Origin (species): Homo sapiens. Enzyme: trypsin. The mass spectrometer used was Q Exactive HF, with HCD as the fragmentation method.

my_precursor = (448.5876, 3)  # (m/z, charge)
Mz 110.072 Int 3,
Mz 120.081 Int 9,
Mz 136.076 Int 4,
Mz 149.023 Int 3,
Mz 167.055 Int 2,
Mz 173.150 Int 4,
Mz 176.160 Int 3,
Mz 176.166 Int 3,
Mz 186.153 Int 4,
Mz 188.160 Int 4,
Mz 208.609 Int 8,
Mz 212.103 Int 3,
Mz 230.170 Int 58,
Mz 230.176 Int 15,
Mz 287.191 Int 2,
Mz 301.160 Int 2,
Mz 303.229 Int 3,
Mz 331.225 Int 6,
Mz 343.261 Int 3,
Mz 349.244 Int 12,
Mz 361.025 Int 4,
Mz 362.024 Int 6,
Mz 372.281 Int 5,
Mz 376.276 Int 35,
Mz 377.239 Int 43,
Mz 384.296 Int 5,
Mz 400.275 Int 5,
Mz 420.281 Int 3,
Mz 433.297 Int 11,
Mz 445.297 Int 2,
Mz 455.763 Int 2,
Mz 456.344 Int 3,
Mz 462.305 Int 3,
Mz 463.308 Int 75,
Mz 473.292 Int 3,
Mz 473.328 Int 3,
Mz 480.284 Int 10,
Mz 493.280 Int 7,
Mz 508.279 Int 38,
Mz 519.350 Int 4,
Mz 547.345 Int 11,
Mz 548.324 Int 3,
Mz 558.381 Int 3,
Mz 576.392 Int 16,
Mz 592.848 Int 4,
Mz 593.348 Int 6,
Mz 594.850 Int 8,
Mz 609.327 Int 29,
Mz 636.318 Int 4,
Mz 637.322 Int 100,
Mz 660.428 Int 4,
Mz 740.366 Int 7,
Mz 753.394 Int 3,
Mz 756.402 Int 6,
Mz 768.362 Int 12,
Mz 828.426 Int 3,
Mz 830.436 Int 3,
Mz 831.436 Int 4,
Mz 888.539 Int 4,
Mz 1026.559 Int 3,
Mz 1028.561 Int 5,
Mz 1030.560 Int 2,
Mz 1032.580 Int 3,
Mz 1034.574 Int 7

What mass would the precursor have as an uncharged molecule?
The value is 1342.741 Da, the product of (m/z − 1.00728) and 3.

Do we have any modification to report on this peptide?
Yes: a TMT 6/10/11-plex tag on the N-terminus and a TMT 6/10/11-plex tag on K7.

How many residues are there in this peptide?
Its length is 7 residues.

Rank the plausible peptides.
(+229.16)-FMEMLSK(+229.16)
Confidence in the match: very high, 99%

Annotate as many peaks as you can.
b3 at 637.322, y2 at 463.308, tag ion at 230.170, b1 at 377.239, b2 at 508.279, y1 at 376.276, a3 at 609.327, y3 at 576.392, a1 at 349.244, b4 at 768.362, a2 at 480.284, F immonium at 120.081, a4 at 740.366, y3-H2O at 558.381, y2-H2O at 445.297

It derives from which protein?
AP-1 complex subunit beta-1 (AP1B1, Q10567), residues 266 to 272.

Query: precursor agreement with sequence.
Calculated m/z 448.5871 implies an error of +1.1 ppm.